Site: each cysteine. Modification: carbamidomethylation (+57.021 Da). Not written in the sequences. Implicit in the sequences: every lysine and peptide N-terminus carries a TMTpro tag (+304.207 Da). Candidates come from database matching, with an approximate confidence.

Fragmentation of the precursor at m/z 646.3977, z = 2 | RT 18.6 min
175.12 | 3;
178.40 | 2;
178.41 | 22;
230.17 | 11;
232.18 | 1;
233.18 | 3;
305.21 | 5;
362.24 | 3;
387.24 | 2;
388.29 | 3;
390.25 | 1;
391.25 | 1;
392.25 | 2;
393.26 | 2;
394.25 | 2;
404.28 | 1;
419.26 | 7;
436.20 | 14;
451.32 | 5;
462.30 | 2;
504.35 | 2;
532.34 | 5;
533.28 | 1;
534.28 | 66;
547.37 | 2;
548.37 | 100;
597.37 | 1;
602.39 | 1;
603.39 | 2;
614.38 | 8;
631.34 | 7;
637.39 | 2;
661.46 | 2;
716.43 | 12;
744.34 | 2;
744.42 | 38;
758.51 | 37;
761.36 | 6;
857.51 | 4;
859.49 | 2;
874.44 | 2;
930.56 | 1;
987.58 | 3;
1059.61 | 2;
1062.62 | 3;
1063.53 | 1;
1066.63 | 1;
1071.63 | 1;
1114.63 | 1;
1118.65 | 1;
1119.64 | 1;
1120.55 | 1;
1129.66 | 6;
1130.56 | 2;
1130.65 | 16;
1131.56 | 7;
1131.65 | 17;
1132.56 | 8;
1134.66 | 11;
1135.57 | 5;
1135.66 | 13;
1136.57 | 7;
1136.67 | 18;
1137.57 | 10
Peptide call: GGDPIPK (confidence 0.99)
Precursor error: +1.2 ppm
Intensity explained: 54%
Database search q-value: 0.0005
Neutral mass: 1290.781 Da
Peptide ends: one end was not made by the enzyme
Residues the ladder does not order: none
Fragment assignments: 305.21 is intact tag, 362.24 is b(1), 419.26 is b(2), 451.32 is y(1), 534.28 is b(3), 548.37 is y(2), 631.34 is b(4), 637.39 is precursor-18(2+), 661.46 is y(3), 716.43 is a(5), 744.42 is b(5), 758.51 is y(4), 930.56 is y(6)

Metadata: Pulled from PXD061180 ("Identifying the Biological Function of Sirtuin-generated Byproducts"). The sample was sourced from Homo sapiens. Sample conditions: strain: HCT116; material: cell lysate; extract: soluble fraction after 48-58 °C heat gradient; multiplexed treatments: water control, O-acetyl-ADP-ribose, ADP-ribose, nicotinamide, NAD, AMP (1 mM each). Peptides were produced with trypsin as the protease. Measured on Orbitrap Fusion Lumos (HCD).